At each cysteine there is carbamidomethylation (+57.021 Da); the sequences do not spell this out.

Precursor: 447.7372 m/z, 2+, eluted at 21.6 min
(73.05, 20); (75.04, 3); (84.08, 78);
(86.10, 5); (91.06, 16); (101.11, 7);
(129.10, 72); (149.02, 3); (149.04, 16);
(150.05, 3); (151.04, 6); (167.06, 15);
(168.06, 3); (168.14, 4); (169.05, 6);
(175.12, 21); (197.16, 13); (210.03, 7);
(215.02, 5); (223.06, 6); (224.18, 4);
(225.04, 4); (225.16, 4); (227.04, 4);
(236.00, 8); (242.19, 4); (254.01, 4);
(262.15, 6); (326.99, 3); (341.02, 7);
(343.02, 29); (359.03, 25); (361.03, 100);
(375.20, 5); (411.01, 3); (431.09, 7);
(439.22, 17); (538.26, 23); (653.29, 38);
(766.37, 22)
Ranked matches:
1) KLDYAER: confident
Formula: C39H63N11O13
Matched intensity: 37%
Backbone bonds with an ion: 5 of 6
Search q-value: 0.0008
From protein: Uncharacterized protein (Esi_0092_0010, D7G8U3)
Residues: 31-37
Organism: Ectocarpus siliculosus
Neutral mass: 893.460 Da
Annotated peaks:
175.12 y1
375.20 y3
538.26 y4
653.29 y5
766.37 y6
242.19 b2
224.18 b2-H2O
225.16 b2-NH3
101.11 a1
439.22 precursor-NH3++
84.08 Imm-K-NH3
86.10 Imm-L/I

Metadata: Source organism: Ectocarpus siliculosus. Sample conditions: strain: Ec32; material: histones from isolated nuclei; extract: acid-extracted histones, SDS-PAGE gel band, protease digest. Protein digestion was performed with trypsin. Fragmentation: HCD; instrument: Q Exactive HF-X.